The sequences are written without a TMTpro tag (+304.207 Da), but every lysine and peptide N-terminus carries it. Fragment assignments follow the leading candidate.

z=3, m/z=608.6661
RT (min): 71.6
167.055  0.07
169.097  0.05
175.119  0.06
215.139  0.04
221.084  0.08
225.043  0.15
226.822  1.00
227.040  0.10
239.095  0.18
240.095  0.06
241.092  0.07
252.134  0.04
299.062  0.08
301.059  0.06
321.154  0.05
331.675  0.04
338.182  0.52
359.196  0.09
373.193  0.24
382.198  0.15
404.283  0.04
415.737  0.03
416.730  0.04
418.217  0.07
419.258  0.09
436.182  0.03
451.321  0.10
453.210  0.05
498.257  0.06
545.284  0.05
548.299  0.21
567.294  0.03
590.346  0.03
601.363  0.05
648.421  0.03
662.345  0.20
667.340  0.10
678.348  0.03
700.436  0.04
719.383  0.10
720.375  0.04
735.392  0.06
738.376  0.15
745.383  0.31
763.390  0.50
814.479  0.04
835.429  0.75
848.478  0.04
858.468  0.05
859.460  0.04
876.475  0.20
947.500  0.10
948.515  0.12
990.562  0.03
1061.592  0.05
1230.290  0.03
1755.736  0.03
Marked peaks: 175.12 (y_1 +R); 338.18 (y_2 +Y); 453.21 (y_3 +D); 667.34 (y_5 +TL); 738.38 (y_6 +A); 835.43 (y_7 +P); 418.22 (y_7(2+)); 948.52 (y_8 +L); 1061.59 (y_9 +L); 419.26 (b_1 +N); 548.30 (b_2 +E); 662.35 (b_3 +N); 763.39 (b_4 +T); 876.48 (b_5 +L); 321.15 (y_2-NH3); 436.18 (y_3-NH3); 720.38 (y_6-H2O); 745.38 (b_4-H2O); 858.47 (b_5-H2O); 735.39 (a_4); 848.48 (a_5); 169.10 (internal-PA); 215.14 (internal-TL); 498.26 (internal-PATLD)
Peptide matches:
#1 NENTLLPATLDYR (near certain)
Theoretical neutral mass: 1822.9750 Da
Precursor mass error: +0.8 ppm
Bonds covered: 11 of 12
Stretches of unproven order: T9-L10

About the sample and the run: Proteolysis was carried out with trypsin. Which instrument? Orbitrap Fusion Lumos.